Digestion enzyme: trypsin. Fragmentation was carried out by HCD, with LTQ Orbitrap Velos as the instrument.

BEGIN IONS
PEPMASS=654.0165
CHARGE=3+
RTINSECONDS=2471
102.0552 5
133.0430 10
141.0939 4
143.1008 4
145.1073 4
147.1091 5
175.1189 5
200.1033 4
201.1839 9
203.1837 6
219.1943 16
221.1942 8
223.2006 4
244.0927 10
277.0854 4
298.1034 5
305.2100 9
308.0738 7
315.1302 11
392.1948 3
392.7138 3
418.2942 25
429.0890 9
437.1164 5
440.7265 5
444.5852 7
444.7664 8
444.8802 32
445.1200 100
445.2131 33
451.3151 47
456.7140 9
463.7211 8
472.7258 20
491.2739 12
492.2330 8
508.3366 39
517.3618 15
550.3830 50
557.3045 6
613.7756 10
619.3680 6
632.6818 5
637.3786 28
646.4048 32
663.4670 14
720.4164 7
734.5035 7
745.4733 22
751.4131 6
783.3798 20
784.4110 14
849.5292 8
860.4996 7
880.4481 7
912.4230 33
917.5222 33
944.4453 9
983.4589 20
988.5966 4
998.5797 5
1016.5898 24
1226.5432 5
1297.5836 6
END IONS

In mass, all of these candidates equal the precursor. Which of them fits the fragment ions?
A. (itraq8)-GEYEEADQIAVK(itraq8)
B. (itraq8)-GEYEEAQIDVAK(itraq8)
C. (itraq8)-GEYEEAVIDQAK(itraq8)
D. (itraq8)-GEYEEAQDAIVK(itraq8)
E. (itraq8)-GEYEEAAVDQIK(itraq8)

The peptide is (itraq8)-GEYEEAQDAIVK(itraq8) (D). Ion types: b and y; matched: 8 for A, 6 for B, 5 for C, 11 for D and 5 for E.

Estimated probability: 0.90
Peak identities: 102.0552 -> imm E | 305.2100 -> tag ion | 315.1302 -> internal AQD | 451.3151 -> y1 | 491.2739 -> b2 | 550.3830 -> y2 | 663.4670 -> y3 | 734.5035 -> y4 | 783.3798 -> b4 | 849.5292 -> y5 | 912.4230 -> b5 | 983.4589 -> b6 | 1226.5432 -> b8 | 1297.5836 -> b9